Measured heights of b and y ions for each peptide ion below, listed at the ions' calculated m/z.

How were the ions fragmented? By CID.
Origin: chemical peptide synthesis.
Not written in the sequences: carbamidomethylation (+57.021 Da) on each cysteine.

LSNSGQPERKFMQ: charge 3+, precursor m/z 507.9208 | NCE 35
201.1234[7.0] b2,
355.1943[2.0] y5²⁺,
402.1983[2.0] b4,
459.2198[2.0] b5,
468.2420[3.0] y7²⁺,
485.2411[3.0] b9²⁺,
560.7820[17.0] y9²⁺,
604.2980[18.0] y10²⁺,
622.8228[3.0] b11²⁺,
661.3195[100.0] y11²⁺,
688.3430[12.0] b12²⁺,
704.8355[45.0] y12²⁺

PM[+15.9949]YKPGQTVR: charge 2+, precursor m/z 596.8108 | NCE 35
175.1190[1.0] y1,
245.0954[18.0] b2,
375.2350[2.0] y3,
393.2350[2.0] y7²⁺,
408.1588[14.0] b3,
474.7667[4.0] y8²⁺,
503.2936[2.0] y4,
509.7549[1.0] b9²⁺,
536.2537[17.0] b4,
548.2844[22.0] y9²⁺,
560.3151[4.0] y5,
657.3679[100.0] y6,
785.4628[16.0] y7,
818.3865[2.0] b7,
948.5261[36.0] y8,
1018.5026[5.0] b9

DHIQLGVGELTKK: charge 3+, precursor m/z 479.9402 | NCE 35
147.1128[4.0] y1,
245.1734[6.0] y4²⁺,
247.6215[1.0] b4²⁺,
253.0931[34.0] b2,
275.2078[4.0] y2,
304.1635[4.0] b5²⁺,
309.6947[2.0] y5²⁺,
332.6743[10.0] b6²⁺,
338.2054[48.0] y6²⁺,
366.1772[14.0] b3,
376.2554[15.0] y3,
382.2085[6.0] b7²⁺,
387.7396[24.0] y7²⁺,
410.7192[3.0] b8²⁺,
416.2504[16.0] y8²⁺,
472.7924[9.0] y9²⁺,
489.3395[23.0] y4,
494.2358[20.0] b4,
531.7825[1.0] b10²⁺,
536.8217[19.0] y10²⁺,
582.3064[3.0] b11²⁺,
593.3637[100.0] y11²⁺,
607.3198[12.0] b5,
618.3821[17.0] y5,
646.3539[20.0] b12²⁺,
661.8932[2.0] y12²⁺,
664.3413[56.0] b6,
675.4036[95.0] y6,
763.4097[17.0] b7,
774.4720[11.0] y7,
820.4312[4.0] b8,
831.4935[11.0] y8,
944.5775[4.0] y9,
949.4738[5.0] b9,
1062.5579[1.0] b10,
1163.6055[1.0] b11

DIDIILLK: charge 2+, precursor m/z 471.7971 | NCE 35
147.1128[2.0] y1,
229.1183[27.0] b2,
260.1969[4.0] y2,
344.1452[7.0] b3,
373.2809[6.0] y3,
414.2837[2.0] y7²⁺,
457.2293[7.0] b4,
486.3650[9.0] y4,
570.3134[4.0] b5,
599.4490[8.0] y5,
683.3974[4.0] b6,
714.4760[100.0] y6,
796.4815[4.0] b7

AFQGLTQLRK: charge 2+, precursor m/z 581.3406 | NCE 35
219.1128[10.0] b2,
303.2139[12.0] y2,
347.1714[6.0] b3,
404.1928[10.0] b4,
408.2585[6.0] y7²⁺,
416.2980[14.0] y3,
472.2878[61.0] y8²⁺,
508.2878[2.0] b9²⁺,
517.2769[13.0] b5,
544.3566[19.0] y4,
545.8220[28.0] y9²⁺,
618.3246[3.0] b6,
645.4042[62.0] y5,
746.3832[2.0] b7,
758.4883[16.0] y6,
815.5098[100.0] y7,
859.4672[4.0] b8,
943.5684[26.0] y8,
1015.5684[17.0] b9